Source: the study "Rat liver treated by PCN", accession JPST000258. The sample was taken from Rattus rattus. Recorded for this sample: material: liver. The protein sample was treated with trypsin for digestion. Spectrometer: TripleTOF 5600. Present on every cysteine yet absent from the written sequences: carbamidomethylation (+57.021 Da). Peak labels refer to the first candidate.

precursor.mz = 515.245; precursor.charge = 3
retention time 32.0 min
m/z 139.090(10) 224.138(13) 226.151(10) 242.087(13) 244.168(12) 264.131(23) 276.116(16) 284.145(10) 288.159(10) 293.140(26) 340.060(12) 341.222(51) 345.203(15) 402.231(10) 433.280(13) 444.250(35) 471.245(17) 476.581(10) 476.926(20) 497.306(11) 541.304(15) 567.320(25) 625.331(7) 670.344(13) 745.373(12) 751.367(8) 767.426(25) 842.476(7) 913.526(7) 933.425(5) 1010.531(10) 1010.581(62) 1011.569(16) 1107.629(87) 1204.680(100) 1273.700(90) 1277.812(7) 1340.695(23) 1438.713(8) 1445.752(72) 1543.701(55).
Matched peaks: 244.168 (y2 +PK) | 341.222 (y3 +P) | 567.320 (y5 +PE) | 842.476 (y7 +FK) | 913.526 (y8 +A) | 1010.581 (y9 +P) | 1107.629 (y10 +P) | 1204.680 (y11 +P) | 402.231 (y11+++) | 340.060 (b3 +DGS(ph)) | 1273.700 (y12-H3PO4)
Suggested sequence: DGS(ph)PPPAFKPEPPK
How sure: 0.99
Precursor neutral mass: 1542.713 Da
Residues the ladder does not order: D1-S3, F8-K9, P10-E11, P13-K14